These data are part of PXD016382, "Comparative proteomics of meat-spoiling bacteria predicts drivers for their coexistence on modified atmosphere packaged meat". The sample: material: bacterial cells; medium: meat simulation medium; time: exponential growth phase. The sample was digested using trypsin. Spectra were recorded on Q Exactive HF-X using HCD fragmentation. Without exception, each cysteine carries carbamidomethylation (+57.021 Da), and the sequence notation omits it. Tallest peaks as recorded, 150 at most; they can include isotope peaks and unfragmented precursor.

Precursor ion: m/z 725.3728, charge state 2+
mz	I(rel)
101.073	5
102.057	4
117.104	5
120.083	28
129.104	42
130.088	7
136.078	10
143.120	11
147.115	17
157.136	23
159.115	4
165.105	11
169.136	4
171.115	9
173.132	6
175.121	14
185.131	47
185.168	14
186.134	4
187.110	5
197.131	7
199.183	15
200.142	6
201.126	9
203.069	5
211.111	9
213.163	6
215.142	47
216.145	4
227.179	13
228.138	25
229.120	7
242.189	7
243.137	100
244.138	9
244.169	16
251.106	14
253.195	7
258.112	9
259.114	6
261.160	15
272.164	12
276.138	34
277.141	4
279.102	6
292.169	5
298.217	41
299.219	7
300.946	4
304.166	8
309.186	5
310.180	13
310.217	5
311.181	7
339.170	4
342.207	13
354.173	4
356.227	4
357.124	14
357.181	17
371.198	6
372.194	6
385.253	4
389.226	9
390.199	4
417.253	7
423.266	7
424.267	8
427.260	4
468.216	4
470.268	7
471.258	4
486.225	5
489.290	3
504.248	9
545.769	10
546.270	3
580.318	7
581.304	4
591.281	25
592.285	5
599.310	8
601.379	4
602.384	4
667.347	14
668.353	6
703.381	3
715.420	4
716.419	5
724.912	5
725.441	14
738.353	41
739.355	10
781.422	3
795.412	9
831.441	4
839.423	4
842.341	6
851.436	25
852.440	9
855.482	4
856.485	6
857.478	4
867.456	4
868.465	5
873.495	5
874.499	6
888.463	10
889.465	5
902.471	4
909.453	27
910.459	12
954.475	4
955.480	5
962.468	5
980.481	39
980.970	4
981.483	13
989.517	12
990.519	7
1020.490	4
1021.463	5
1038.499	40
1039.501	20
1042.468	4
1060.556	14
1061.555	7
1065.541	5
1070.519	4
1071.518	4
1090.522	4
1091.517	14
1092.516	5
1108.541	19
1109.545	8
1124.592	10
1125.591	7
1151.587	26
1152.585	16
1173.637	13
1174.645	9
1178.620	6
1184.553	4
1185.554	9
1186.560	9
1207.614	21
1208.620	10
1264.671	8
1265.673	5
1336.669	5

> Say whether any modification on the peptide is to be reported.
The answer is no.

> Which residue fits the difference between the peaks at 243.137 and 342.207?
The gap comes to 99.070. The residue that fits is valine (V), residue mass 99.068.

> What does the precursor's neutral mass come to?
Multiplying (m/z − 1.00728) by 2 gives a neutral mass of 1448.731 Da.

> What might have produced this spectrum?
IEVQEIFSNENK
How sure: 0.99
Alternative assignments: none found

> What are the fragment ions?
147.115 = y1; 261.160 = y2; 390.199 = y3; 504.248 = y4; 591.281 = y5; 738.353 = y6; 851.436 = y7; 980.481 = y8; 1108.541 = y9; 1207.614 = y10; 243.137 = b2; 342.207 = b3; 470.268 = b4; 599.310 = b5; 1060.556 = b9; 129.104 = y1-H2O; 130.088 = y1-NH3; 372.194 = y3-H2O; 962.468 = y8-H2O; 1090.522 = y9-H2O; 1091.517 = y9-NH3; 545.769 = y9-H2O++; 581.304 = b5-H2O; 215.142 = a2; 339.170 = internal-EVQ-H2O; 357.181 = internal-EVQ; 371.198 = internal-QEI; 486.225 = internal-EVQE; 101.073 = immonium Q; 102.057 = immonium E; 120.083 = immonium F; 216.145 = a2 M+1; 546.270 = y9-H2O++ M+1; 592.285 = y5 M+1; 739.355 = y6 M+1; 852.440 = y7 M+1; 981.483 = y8 M+1; 1061.555 = b9 M+1; 1092.516 = y9-NH3 M+1; 1109.545 = y9 M+1; 1208.620 = y10 M+1
Another precursor seems to contribute: KYPVLNASIDDSSDEIIYK [z=3] - 292.169 = b2; 310.180 = y2; 389.226 = b3; 423.266 = y3; 601.379 = b5; 715.420 = b6; 867.456 = y7; 873.495 = b8; 1184.553 = y10